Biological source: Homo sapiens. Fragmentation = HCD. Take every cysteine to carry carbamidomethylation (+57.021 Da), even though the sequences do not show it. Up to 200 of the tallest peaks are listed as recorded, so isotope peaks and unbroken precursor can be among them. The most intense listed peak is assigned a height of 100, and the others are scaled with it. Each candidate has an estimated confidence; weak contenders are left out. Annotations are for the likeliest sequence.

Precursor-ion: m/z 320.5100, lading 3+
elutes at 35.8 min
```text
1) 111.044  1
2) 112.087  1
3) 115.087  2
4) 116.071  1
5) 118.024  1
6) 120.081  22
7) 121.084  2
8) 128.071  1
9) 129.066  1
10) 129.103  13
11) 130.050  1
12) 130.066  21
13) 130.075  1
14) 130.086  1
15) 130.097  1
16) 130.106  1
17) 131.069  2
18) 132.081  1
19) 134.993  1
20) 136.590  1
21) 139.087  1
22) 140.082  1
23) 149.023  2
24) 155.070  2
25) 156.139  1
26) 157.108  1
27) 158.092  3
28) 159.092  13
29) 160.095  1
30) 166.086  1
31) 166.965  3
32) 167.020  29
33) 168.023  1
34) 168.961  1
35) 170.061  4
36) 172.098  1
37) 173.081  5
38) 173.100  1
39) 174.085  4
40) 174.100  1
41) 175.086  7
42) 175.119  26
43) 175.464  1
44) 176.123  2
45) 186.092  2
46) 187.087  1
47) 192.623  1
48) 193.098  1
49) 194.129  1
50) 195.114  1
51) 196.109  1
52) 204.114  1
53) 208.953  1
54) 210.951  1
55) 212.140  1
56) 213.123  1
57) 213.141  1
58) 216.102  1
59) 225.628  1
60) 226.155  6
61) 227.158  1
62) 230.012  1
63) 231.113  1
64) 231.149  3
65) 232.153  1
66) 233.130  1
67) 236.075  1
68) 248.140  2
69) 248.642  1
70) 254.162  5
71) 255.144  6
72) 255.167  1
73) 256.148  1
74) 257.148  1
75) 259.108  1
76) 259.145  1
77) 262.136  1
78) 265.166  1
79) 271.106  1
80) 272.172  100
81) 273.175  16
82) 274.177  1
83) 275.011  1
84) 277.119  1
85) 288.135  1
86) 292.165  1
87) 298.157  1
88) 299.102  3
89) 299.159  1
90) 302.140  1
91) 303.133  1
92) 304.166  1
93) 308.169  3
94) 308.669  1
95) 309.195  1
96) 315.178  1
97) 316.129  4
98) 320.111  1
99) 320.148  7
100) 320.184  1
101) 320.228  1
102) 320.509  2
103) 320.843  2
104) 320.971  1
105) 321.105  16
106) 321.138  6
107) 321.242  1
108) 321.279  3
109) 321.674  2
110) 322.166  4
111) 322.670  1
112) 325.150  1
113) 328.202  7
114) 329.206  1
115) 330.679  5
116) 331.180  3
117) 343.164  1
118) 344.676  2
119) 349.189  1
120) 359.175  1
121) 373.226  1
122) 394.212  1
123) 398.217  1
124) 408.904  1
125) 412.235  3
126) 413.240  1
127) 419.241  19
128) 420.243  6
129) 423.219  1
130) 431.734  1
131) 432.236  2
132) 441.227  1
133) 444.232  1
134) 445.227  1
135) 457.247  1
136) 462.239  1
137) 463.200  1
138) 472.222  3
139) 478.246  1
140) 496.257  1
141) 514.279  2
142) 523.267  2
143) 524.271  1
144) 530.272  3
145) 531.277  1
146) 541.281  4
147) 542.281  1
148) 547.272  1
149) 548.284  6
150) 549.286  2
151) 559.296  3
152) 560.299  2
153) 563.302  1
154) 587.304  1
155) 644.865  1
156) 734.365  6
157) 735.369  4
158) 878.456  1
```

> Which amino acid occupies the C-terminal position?
Arginine, symbol R.

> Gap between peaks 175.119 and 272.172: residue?
The spacing of 97.053 matches proline (P), whose residue mass is 97.053.

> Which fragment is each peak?
y1 +R (175.119); y2 +P (272.172); y2++ (136.590); y3 +F (419.241); y4 +E (548.284); y5 +W (734.365); y6++ +K (431.734); b2 +PK (226.155); b3 +W (412.235); b4 +E (541.281); b5++ +F (344.676); y1-H2O (157.108); y1-NH3 (158.092); y2-H2O (254.162); y2-NH3 (255.144); y4-H2O (530.272); y5-NH3++ (359.175); y6-NH3++ (423.219); b4-H2O (523.267); b4-H2O++ (262.136); precursor+++ (320.509); int(EF-H2O) (259.108); int(EF) (277.119); int(WE-CO) (288.135); int(WE) (316.129); int(WEF) (463.200); Imm-R-NH3 (112.087); Imm-F (120.081); Imm-W (159.092); Imm-F iso1 (121.084); Imm-W iso1 (160.095); y1 iso1 (176.123); b2 iso1 (227.158); y2-H2O iso1 (255.167); y2-NH3 iso1 (256.148); y2 iso1 (273.175); y2 iso2 (274.177); precursor+++ iso1 (320.843); b3 iso1 (413.240); y3 iso1 (420.243); b4-H2O iso1 (524.271); y4-H2O iso1 (531.277); b4 iso1 (542.281); y4 iso1 (549.286); y5 iso1 (735.369)

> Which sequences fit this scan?
PKWEFPR
Assignment confidence: confident, 99%